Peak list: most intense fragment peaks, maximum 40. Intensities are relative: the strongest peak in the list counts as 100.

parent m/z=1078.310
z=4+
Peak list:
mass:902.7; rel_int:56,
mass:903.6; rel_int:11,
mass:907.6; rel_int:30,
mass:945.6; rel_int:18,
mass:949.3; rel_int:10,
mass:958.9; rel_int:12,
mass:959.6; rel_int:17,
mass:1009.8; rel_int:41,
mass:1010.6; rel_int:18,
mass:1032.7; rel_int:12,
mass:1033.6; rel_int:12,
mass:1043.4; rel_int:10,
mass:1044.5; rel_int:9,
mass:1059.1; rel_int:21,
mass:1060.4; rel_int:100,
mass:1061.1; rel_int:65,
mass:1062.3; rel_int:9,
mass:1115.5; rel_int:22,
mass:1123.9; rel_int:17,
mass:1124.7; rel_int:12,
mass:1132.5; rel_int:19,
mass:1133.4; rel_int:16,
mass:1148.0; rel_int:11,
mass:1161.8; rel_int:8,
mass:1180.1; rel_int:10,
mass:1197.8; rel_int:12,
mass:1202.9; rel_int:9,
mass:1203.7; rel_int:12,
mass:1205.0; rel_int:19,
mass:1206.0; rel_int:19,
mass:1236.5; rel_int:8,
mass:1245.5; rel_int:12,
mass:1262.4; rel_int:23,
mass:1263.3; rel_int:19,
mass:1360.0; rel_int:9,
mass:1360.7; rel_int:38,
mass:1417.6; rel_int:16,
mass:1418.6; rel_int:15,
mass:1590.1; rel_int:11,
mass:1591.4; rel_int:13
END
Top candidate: VNIYDVNDQAPTFNPVNYEVTIPEDIPNKTPLPNLSLR
Assignment confidence: high, 90%
Modifications: none
Elemental formula: C194H301N49O62
Backbone bonds with an ion: 11 of 37
Fragment ions: 1060.4 = y28^3, 1061.1 = b9, 902.7 = y16^2, 1009.8 = y18^2, 1360.7 = y24^2, 1262.4 = y22^2, 1059.1 = y19^2, 1205.0 = y21^2, 1132.5 = b10, 1123.9 = y20^2, 1417.6 = y25^2, 1133.4 = b10+i, 958.9 = y17^2, 1197.8 = b21^2, 1590.1 = y28^2, 1043.4 = b9-18, 1062.3 = b9+i

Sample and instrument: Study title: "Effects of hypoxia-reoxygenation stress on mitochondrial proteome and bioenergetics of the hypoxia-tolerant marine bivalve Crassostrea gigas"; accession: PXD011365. Species: Magallana gigas. The sample: material: gill mitochondria; extract: phosphoprotein-enriched mitochondrial proteins. For digestion, trypsin was used. MS2 resolution: low (0.5 m/z tolerance).